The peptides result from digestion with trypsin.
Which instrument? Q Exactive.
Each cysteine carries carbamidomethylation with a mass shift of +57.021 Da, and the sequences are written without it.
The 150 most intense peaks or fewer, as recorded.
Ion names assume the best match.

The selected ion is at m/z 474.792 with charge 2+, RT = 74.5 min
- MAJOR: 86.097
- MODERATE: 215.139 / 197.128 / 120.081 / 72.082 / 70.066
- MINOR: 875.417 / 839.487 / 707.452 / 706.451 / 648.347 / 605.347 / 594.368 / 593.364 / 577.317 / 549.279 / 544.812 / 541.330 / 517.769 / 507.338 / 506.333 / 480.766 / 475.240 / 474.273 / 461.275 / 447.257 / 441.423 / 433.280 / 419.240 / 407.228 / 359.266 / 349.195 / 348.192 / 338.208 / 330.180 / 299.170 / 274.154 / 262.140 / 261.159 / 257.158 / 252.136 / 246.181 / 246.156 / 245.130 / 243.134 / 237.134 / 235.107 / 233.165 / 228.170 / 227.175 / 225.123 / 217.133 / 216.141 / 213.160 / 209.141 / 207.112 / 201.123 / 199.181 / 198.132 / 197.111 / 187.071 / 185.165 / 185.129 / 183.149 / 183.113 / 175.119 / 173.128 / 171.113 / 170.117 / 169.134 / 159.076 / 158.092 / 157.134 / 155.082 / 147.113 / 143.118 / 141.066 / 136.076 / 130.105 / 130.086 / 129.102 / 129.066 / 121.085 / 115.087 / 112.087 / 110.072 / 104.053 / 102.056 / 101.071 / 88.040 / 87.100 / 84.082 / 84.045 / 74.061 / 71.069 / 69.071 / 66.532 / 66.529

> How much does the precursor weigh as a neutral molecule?
Result 947.569 Da; calc: (m/z − 1.00728) × 2.

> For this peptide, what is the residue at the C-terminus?
Lysine [K].

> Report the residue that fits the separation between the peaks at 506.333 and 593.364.
A gap of 87.031 fits serine (S), residue mass 87.032.

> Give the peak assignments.
y1: 147.11
y2: 246.18
y3: 359.27
y4: 506.33
y5: 593.36
y6: 706.45
b2: 243.13
y1-H2O: 129.10
y1-NH3: 130.09
y2-H2O: 228.17
b2-H2O: 225.12
b3-H2O: 338.21
a1: 102.06
a2: 215.14
internal LS-CO: 173.13
internal LS-H2O: 183.11
internal IV-CO: 185.17
internal IL-CO: 199.18
internal LS: 201.12
internal SF-CO: 207.11
internal IV: 213.16
internal IL: 227.18
internal FI-CO: 233.17
internal SF: 235.11
internal FI: 261.16
internal LSF-H2O: 330.18
internal LSF: 348.19
internal SFIV: 447.26
internal ILSF: 461.28
imm. V: 72.08
imm. E-H2O: 84.05
imm. K-NH3: 84.08
imm. L/I: 86.10
imm. F: 120.08
imm. L/I isotope: 87.10
imm. F isotope: 121.09
y1-H2O isotope: 130.11
a2 isotope: 216.14
internal LSF isotope: 349.20
y4 isotope: 507.34
y5 isotope: 594.37
y6 isotope: 707.45

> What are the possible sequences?
EILSFIVK
P(correct): 0.99
Next best: none

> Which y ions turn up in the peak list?
y1, y2, y3, y4, y5 and y6.